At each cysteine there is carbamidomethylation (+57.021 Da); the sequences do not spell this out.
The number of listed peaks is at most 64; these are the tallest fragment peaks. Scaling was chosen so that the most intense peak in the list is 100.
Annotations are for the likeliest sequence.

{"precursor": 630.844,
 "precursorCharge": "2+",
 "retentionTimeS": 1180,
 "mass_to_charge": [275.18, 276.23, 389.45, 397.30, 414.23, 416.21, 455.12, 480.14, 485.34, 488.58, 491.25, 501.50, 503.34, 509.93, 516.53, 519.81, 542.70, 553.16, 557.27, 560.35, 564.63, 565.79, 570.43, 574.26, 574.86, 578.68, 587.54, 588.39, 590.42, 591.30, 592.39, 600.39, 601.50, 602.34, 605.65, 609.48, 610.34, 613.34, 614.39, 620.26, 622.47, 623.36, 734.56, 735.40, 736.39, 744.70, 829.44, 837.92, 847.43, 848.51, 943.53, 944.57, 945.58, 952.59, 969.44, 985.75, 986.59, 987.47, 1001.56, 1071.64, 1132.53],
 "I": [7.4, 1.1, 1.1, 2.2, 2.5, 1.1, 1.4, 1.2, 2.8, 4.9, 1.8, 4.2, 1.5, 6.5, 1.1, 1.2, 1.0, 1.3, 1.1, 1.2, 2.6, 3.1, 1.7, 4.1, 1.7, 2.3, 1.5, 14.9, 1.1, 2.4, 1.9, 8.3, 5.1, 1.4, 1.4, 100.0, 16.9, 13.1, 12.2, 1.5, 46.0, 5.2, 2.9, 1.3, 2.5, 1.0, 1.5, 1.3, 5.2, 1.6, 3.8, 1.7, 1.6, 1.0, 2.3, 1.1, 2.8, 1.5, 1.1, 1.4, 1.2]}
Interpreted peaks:
| m/z | ion |
|---|---|
| 275.18 | y_2 |
| 397.30 | b_3-NH3 |
| 414.23 | b_3 |
| 509.93 | y_8^2 |
| 574.26 | y_9^2 |
| 613.34 | a_5 |
| 847.43 | y_7 |
| 848.51 | y_7 isotope |
| 969.44 | b_8-NH3 |
| 986.59 | b_8 |
| 987.47 | b_8 isotope |
ID: IEK(+43.01)LNETDKK
ID confidence: 55%
Also possible: (+43.01)-IEKLNETDKK, 35%
Protein: Small ribosomal subunit protein uS19 (rpsS, P21476) | Protein positions: 19-28 | Neutral mass: 1259.673 Da

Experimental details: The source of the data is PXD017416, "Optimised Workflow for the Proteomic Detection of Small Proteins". The material is from Bacillus subtilis subsp. subtilis str. 168. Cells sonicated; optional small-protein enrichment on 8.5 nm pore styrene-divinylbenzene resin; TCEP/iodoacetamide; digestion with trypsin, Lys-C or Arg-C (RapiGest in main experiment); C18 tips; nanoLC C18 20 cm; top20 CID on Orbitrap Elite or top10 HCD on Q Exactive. The sample: strain: 168 trp+; material: cells; extract: Lys-C digest; method: LTQ Orbitrap Elite, CID. The protease used was trypsin. Note that fragmentation was by CID. Fragment tolerance: 0.5 m/z.